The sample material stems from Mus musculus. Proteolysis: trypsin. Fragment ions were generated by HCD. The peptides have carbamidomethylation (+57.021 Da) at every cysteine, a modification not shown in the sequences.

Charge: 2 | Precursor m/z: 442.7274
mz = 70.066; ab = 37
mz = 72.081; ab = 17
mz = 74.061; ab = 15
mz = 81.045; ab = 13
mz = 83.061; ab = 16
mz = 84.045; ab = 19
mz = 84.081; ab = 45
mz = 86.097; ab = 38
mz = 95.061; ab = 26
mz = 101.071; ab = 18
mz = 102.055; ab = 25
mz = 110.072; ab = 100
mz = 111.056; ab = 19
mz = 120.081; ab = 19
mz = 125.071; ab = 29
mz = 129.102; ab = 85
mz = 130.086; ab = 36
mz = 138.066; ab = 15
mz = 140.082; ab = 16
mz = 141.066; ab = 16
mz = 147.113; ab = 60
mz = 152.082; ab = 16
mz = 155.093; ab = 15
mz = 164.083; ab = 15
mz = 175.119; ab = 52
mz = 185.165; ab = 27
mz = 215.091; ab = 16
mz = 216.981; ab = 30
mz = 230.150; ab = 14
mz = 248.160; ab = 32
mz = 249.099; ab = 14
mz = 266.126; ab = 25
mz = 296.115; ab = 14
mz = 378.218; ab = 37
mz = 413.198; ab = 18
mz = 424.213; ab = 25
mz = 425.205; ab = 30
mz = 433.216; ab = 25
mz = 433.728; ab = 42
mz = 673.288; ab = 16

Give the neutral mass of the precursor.
The expression (m/z − 1.00728) × 2 evaluates to 883.440 Da.

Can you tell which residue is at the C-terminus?
That is lysine (K).

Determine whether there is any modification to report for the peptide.
No.

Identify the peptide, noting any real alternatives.
HQLEETK
Probability correct: 0.85
Runners-up: none of these (0.15)

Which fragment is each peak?
T immonium = 74.061; E-H2O immonium = 84.045; K-NH3 immonium = 84.081; L/I immonium = 86.097; Q immonium = 101.071; E immonium = 102.055; H immonium = 110.072; y1-H2O = 129.102; y1-NH3 = 130.086; y1 = 147.113; y2-H2O = 230.150; y2 = 248.160; b2-NH3 = 249.099; b2 = 266.126; precursor-H2O++ = 433.728

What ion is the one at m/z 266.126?
m/z 266.126, ion b2, the first 2 residues (HQ), charge 1+.

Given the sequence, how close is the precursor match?
Taking 442.7272 as the calculated m/z, the error equals +0.3 ppm.

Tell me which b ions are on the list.
b2.